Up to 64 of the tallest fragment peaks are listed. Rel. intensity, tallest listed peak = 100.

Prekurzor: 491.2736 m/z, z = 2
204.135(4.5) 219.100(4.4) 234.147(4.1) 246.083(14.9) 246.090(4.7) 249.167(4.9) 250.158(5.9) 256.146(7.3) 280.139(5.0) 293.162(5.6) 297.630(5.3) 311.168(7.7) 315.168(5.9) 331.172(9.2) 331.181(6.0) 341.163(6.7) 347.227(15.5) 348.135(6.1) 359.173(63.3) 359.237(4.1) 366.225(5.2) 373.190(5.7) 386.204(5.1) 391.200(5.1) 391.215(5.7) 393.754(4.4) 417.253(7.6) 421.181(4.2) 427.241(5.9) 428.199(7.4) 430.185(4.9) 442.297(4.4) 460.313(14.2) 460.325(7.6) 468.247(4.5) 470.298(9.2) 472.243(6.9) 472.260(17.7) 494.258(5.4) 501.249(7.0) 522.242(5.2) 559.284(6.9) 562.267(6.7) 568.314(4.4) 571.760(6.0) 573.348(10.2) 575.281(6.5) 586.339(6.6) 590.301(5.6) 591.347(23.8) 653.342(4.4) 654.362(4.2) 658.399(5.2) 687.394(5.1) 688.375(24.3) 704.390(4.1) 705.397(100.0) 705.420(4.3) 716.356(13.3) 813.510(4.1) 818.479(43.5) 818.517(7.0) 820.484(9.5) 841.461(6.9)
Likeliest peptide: YLNMLLSK
Probability correct: 99%
Modified residues: none | Molecular formula: C45H76N10O12S | Error: -3.9 ppm | Matched intensity: 54% | Source protein: Mitochondrial fission 1 protein (fis1, Q9USZ8) | Location: 100-107 | Observed mass: 980.533 Da | Residues whose order the peaks leave open: S7-K8
Ions assigned:
204.135(4.5)(unknown) 219.100(4.4)(unknown) 234.147(4.1)(y(2)) 246.083(14.9)(unknown) 246.090(4.7)(internal NM) 249.167(4.9)(unknown) 250.158(5.9)(unknown) 256.146(7.3)(unknown) 280.139(5.0)(unknown) 293.162(5.6)(unknown) 297.630(5.3)(unknown) 311.168(7.7)(unknown) 315.168(5.9)(unknown) 331.172(9.2)(unknown) 331.181(6.0)(unknown) 341.163(6.7)(unknown) 347.227(15.5)(y(3)) 348.135(6.1)(unknown) 359.173(63.3)(internal LNM) 359.237(4.1)(unknown) 366.225(5.2)(unknown) 373.190(5.7)(b(3)-H2O) 386.204(5.1)(unknown) 391.200(5.1)(b(3)) 391.215(5.7)(unknown) 393.754(4.4)(unknown) 417.253(7.6)(unknown) 421.181(4.2)(unknown) 427.241(5.9)(unknown) 428.199(7.4)(unknown) 430.185(4.9)(unknown) 442.297(4.4)(y(4)-H2O) 460.313(14.2)(y(4)) 460.325(7.6)(unknown) 468.247(4.5)(unknown) 470.298(9.2)(unknown) 472.243(6.9)(unknown) 472.260(17.7)(internal LNML) 494.258(5.4)(unknown) 501.249(7.0)(unknown) 522.242(5.2)(b(4)) 559.284(6.9)(unknown) 562.267(6.7)(unknown) 568.314(4.4)(unknown) 571.760(6.0)(unknown) 573.348(10.2)(y(5)-H2O) 575.281(6.5)(unknown) 586.339(6.6)(unknown) 590.301(5.6)(unknown) 591.347(23.8)(y(5)) 653.342(4.4)(unknown) 654.362(4.2)(unknown) 658.399(5.2)(unknown) 687.394(5.1)(y(6)-H2O) 688.375(24.3)(y(6)-NH3) 704.390(4.1)(unknown) 705.397(100.0)(y(6)) 705.420(4.3)(unknown) 716.356(13.3)(unknown) 813.510(4.1)(unknown) 818.479(43.5)(y(7)) 818.517(7.0)(unknown) 820.484(9.5)(unknown) 841.461(6.9)(unknown)

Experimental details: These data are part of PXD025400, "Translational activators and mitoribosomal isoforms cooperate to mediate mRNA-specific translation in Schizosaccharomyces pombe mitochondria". Taxon: Schizosaccharomyces pombe 927. Experimental condition: material: mitochondria; extract: anti-cMyc immunoprecipitate. Digested with trypsin. Source instrument: timsTOF Pro.